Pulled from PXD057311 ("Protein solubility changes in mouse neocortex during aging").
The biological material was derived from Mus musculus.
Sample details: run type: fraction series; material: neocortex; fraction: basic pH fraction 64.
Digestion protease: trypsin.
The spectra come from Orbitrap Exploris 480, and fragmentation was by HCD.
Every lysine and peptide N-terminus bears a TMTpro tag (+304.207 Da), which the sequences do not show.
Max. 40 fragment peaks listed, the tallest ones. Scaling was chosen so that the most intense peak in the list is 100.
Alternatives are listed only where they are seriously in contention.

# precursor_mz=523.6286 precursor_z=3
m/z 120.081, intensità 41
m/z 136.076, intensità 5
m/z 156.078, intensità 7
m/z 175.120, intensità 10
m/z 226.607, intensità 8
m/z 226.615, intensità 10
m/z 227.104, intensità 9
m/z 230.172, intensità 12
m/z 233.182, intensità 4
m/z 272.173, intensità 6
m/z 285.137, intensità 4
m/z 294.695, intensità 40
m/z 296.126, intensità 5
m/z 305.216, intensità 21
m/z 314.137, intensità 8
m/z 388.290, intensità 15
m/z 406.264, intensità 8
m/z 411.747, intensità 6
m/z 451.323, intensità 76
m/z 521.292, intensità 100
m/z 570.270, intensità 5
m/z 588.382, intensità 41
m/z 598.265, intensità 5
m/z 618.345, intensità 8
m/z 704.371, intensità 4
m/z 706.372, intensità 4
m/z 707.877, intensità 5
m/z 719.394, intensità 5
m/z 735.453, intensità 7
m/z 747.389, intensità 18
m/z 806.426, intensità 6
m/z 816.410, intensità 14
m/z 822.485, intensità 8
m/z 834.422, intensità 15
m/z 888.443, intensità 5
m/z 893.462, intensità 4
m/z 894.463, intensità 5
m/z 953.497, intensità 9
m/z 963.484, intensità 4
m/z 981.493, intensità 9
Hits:
1. TDPESFHK - 99%
Elemental formula: C58[13C]14H111N13[15N]4O21
Theoretical neutral mass: 1567.8492 Da
Mass error: +9.4 ppm
Share of listed intensity explained: 81%
Backbone bonds with an ion: 7 of 7
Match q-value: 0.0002
Protein's organism: Mus musculus
Precursor neutral mass: 1567.864 Da
Order not fixed by the main ion series: none
Annotation: 120.081 Imm-F | 227.104 internal-PE | 285.137 internal-FH | 294.695 y(2) 2+ | 296.126 internal-PES-H2O | 305.216 intact tag | 314.137 internal-PES | 406.264 b(1) | 411.747 y(4) 2+ | 451.323 y(1) | 521.292 b(2) | 588.382 y(2) | 598.265 internal-PESFH | 618.345 b(3) | 719.394 a(4) | 735.453 y(3) | 747.389 b(4) | 806.426 a(5) | 816.410 b(5)-H2O | 822.485 y(4) | 834.422 b(5) | 953.497 a(6) | 963.484 b(6)-H2O | 981.493 b(6)